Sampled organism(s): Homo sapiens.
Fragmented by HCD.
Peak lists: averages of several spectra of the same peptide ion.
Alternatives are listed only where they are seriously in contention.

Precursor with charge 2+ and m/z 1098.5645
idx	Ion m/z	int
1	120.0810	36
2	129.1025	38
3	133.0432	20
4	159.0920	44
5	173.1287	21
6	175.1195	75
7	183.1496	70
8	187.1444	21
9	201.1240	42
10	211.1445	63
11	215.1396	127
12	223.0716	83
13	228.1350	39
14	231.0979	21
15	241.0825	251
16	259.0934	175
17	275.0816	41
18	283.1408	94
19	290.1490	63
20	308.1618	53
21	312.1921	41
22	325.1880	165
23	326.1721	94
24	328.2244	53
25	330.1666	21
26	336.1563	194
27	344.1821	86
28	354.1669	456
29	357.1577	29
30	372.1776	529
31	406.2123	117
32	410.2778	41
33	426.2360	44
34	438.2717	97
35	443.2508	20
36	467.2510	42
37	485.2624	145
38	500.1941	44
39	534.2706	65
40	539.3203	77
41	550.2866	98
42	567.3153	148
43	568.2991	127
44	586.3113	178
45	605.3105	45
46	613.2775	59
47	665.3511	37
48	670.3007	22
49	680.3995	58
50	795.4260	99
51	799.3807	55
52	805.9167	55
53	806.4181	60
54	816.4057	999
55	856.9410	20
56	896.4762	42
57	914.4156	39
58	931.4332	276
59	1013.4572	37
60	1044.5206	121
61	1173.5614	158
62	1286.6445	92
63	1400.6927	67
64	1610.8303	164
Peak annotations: 816.4057 is y7 | 372.1776 is b3 | 354.1669 is b3-18 | 931.4332 is y8 | 241.0825 is b2-18 | 586.3113 is b5 | 259.0934 is b2 | 325.1880 is int PLN | 1610.8303 is y14 | 1173.5614 is y10 | 567.3153 is int PLNLE | 485.2624 is b4 | 568.2991 is b5-18 | 215.1396 is int LT | 1044.5206 is y9 | 406.2123 is y3 | 438.2717 is int PLNL | 283.1408 is int PNA | 326.1721 is int IDP | 1286.6445 is y11 | 344.1821 is a3 | 183.1496 is int PL-28 | 1400.6927 is y12 | 534.2706 is y4 | 211.1445 is int PL | 806.4181 is y14^2+ 13C | 680.3995 is int PLNLEI | 799.3807 is y7-17 | 805.9167 is y14^2+ | 328.2244 is int LLT | 605.3105 is y5 | 426.2360 is int TPLN | 201.1240 is int SL | 467.2510 is b4-18 | 312.1921 is int LTP | 228.1350 is int LN | 914.4156 is y8-17 | 129.1025 is y1-18 | 665.3511 is b6-18 | 670.3007 is int PNAQC[Carbamidomethyl]V | 187.1444 is int LT-28 | 231.0979 is a2 | 173.1287 is int SL-28 | 133.0432 is C(cam) immonium
Putative peptide: [Acetyl]-ESLLTPLNLEIDPNAQC[Carbamidomethyl]VK
Confidence: high
Modified residues: acetylation on the N-terminus and carbamidomethylation on C17; Calculated monoisotopic mass: 2195.1144 Da; Order not fixed by the main ion series: E1-S2, P6-L7, P13-N14, C17-K19